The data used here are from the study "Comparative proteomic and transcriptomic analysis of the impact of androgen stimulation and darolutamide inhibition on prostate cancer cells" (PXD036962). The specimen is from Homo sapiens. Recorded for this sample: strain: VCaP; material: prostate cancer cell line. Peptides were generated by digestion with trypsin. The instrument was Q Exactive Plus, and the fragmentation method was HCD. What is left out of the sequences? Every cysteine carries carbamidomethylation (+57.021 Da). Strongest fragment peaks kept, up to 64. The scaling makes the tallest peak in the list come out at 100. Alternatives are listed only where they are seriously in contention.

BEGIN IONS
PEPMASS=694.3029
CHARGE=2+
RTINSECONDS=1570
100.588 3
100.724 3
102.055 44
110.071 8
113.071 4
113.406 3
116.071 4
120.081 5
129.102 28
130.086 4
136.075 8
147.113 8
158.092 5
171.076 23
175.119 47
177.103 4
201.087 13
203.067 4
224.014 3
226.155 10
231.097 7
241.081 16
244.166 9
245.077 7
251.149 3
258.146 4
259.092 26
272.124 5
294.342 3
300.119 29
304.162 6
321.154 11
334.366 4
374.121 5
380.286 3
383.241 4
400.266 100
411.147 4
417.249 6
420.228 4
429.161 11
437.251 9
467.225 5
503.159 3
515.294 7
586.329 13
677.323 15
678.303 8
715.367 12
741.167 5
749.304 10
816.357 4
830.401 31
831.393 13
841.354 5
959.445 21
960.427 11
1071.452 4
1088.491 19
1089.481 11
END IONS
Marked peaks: {"175.119": "y1 +R", "400.266": "y3 +PK", "515.294": "y4 +D", "586.329": "y5 +A", "715.367": "y6 +E", "830.401": "y7 +D", "959.445": "y8 +E", "1088.491": "y9 +E", "171.076": "b2 +(+27.99)-AA", "300.119": "b3 +E", "429.161": "b4 +E", "158.092": "y1-NH3", "383.241": "y3-NH3", "1071.452": "y9-NH3", "411.147": "b4-H2O", "272.124": "a3", "201.087": "int AE", "226.155": "int PK", "231.097": "int EE-CO", "241.081": "int EE-H2O", "245.077": "int ED", "259.092": "int EE", "374.121": "int EED", "503.159": "int EEED", "102.055": "imm. E"}
Candidate: (+27.99)-AAEEEDEADPKR
Confidence: probable, 85%
Competing matches: another sequence or form (unlikely, 15%)
Elemental formula: C55H86N16O26 | Mass error: +1.0 ppm | Intensity explained: 66% | Bond coverage: 9 of 11 | Order taken from the database: A1-A2, P10-K11